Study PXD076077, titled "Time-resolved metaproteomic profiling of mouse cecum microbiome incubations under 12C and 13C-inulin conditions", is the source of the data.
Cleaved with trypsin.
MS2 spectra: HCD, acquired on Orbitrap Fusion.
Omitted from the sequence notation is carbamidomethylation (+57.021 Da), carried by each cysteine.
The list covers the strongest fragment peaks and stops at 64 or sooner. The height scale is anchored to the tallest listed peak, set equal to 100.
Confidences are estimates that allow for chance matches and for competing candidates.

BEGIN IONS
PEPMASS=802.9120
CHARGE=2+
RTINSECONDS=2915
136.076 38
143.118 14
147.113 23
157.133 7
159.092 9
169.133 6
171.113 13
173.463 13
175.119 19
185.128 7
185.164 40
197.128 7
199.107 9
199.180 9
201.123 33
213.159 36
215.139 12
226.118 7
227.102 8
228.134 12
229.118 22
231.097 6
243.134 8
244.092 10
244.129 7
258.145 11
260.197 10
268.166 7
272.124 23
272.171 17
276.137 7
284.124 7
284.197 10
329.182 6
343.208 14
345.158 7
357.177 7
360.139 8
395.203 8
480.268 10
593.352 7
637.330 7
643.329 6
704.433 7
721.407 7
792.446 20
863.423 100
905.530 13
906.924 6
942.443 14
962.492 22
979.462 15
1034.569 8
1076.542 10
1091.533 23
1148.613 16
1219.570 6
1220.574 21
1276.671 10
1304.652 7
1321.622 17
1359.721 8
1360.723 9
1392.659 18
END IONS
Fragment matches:
175.119	y1
395.203	y3
637.330	y5
863.423	y7
962.492	y8
1091.533	y9
1220.574	y10
1321.622	y11
1392.659	y12
213.159	b2
284.197	b3
643.329	b6
185.164	a2
157.133	internal LA-28
169.133	internal VP-28
185.128	internal LA
197.128	internal VP
199.107	internal PE-28
215.139	internal EI-28
227.102	internal PE
231.097	internal TE
243.134	internal EI
360.139	internal TEE
136.076	Imm-Y
Shortlist:
1. VLATEEVPEIEGYR | secure, 99%
Modified residues: none; Chemical formula: C71H113N17O25; Theoretical neutral mass: 1603.8094 Da; Mass error: +0.1 ppm; Share of listed intensity explained: 49%; Observed mass: 1603.809 Da; Order not shown by the fragments: V1-L2, P8-E9, I10-E11, G12-Y13
Likely co-fragmented peptide: DIVQNEIAQIHAPR, 2+, precursor 802.43. Ions: b2 229.118, y2 272.171, y3 343.208, y4 480.268, y5 593.352, y6 721.407, y7 792.446, y8 905.530, y9 1034.569, y10 1148.613, y11 1276.671